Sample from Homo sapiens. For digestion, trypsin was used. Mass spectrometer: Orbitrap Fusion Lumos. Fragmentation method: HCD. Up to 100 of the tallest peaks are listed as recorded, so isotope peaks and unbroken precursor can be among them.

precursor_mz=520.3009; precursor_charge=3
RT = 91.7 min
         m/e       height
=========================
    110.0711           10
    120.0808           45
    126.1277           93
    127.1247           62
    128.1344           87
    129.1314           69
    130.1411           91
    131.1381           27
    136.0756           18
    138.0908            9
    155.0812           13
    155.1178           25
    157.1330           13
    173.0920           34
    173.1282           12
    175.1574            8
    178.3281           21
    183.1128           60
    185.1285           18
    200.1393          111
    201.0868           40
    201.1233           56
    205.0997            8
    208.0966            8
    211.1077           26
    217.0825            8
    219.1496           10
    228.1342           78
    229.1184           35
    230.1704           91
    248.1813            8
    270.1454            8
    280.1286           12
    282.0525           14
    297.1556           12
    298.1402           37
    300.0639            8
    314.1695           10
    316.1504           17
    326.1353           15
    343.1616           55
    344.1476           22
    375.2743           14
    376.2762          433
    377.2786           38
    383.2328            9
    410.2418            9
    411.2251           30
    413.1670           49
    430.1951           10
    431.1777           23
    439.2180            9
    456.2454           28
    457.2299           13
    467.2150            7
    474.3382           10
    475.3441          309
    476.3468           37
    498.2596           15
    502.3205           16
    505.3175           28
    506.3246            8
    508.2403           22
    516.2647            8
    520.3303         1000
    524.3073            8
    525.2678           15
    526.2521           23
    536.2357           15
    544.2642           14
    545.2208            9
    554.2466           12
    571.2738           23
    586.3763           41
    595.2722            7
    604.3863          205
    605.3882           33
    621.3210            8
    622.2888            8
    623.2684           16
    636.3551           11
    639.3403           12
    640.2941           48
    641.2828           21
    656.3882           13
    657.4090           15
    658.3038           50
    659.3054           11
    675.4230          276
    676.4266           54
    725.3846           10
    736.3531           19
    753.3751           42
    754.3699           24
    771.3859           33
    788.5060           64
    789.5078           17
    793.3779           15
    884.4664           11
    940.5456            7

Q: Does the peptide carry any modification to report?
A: Yes. Mods: a TMT 6/10/11-plex tag on K12.

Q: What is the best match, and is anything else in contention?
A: NLDLDSIIAEVK[+229.1629], confident

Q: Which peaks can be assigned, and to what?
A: tag reporter = 126.1277, tag reporter = 127.1247, tag reporter = 128.1344, tag reporter = 129.1314, tag reporter = 130.1411, tag reporter = 131.1381, internal IA-CO = 157.1330, internal AE-CO = 173.0920, internal SI-CO = 173.1282, internal SI-H2O = 183.1128, internal IA = 185.1285, a2 = 200.1393, internal AE = 201.0868, internal SI = 201.1233, b2-NH3 = 211.1077, b2 = 228.1342, internal LD = 229.1184, tag ion = 230.1704, internal LDS-H2O = 298.1402, internal IAE = 314.1695, internal LDS = 316.1504, b3-NH3 = 326.1353, b3 = 343.1616, internal DLD = 344.1476, y1 = 376.2762, y1 13C = 377.2786, internal DLDS = 431.1777, b4-NH3 = 439.2180, b4 = 456.2454, internal LDLD = 457.2299, y2 = 475.3441, y2 13C = 476.3468, b5-NH3 = 554.2466, b5 = 571.2738, y3-H2O = 586.3763, y3 = 604.3863, y3 13C = 605.3882, b6-H2O = 640.2941, b6-NH3 = 641.2828, y4-H2O = 657.4090, b6 = 658.3038, b6 13C = 659.3054, y4 = 675.4230, y4 13C = 676.4266, b7-H2O = 753.3751, b7 = 771.3859, y5 = 788.5060, y5 13C = 789.5078, b8 = 884.4664

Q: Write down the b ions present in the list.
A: b2, b3, b4, b5, b6, b7 and b8.

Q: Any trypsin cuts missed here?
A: None present.

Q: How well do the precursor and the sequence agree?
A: By calculation the m/z is 520.3012, which means an error of -0.5 ppm.

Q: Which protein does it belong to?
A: Keratin, type II cytoskeletal 75 (KRT75, O95678), residues 313 to 324; the same sequence is also encoded elsewhere (other genes: 6).